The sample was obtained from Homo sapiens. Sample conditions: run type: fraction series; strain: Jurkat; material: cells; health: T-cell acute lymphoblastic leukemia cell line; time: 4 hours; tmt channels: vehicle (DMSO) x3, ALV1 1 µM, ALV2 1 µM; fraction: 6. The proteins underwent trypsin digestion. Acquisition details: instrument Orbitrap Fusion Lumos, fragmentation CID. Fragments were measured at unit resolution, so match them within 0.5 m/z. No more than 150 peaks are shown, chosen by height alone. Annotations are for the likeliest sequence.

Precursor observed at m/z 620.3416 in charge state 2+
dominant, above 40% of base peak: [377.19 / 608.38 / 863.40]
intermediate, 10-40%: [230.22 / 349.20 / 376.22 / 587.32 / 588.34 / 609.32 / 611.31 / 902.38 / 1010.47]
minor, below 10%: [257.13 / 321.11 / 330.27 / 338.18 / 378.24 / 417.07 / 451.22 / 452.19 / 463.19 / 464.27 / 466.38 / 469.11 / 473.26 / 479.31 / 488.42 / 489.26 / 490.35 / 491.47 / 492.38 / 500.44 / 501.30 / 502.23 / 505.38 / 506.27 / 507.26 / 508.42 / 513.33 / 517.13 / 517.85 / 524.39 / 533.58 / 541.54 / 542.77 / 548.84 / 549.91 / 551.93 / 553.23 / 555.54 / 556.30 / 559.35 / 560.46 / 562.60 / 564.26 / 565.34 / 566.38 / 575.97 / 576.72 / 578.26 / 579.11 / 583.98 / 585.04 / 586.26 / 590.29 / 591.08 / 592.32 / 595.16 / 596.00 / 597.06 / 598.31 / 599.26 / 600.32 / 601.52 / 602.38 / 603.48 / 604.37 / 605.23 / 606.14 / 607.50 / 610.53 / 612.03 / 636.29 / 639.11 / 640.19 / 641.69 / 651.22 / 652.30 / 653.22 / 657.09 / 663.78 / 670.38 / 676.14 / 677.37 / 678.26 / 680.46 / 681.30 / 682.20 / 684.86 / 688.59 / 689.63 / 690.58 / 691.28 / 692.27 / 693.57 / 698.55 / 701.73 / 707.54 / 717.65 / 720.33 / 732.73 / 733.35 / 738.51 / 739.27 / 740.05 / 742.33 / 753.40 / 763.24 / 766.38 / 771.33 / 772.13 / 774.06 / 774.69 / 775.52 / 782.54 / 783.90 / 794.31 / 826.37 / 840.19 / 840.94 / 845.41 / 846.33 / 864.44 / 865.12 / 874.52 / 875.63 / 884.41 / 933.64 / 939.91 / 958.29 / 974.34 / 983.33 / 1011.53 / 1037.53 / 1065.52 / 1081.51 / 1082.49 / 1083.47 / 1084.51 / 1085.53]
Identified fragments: 863.40 (y7) | 377.19 (b1) | 349.20 (a1) | 587.32 (b3) | 902.38 (b6) | 611.31 (p-H2O++) | 1065.52 (b7) | 653.22 (y5) | 771.33 (b5) | 559.35 (a3) | 864.44 (y7 M+1) | 636.29 (y5-NH3) | 321.11 (y2-NH3) | 753.40 (b5-H2O) | 378.24 (b1 M+1) | 845.41 (y7-H2O) | 766.38 (y6) | 846.33 (y7-H2O M+1)
Interpretation: [+229.1629]-FPLPSMYR (confidence 0.99)
Formula: C56[13C]4H91N12[15N]O13S
Calculated monoisotopic mass: 1238.6685 Da
Precursor error: +0.2 ppm
Cleavages seen: 6 of 7
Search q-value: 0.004
Organism: Homo sapiens
Precursor neutral mass: 1238.669 Da
Order not fixed by the main ion series: P4-S5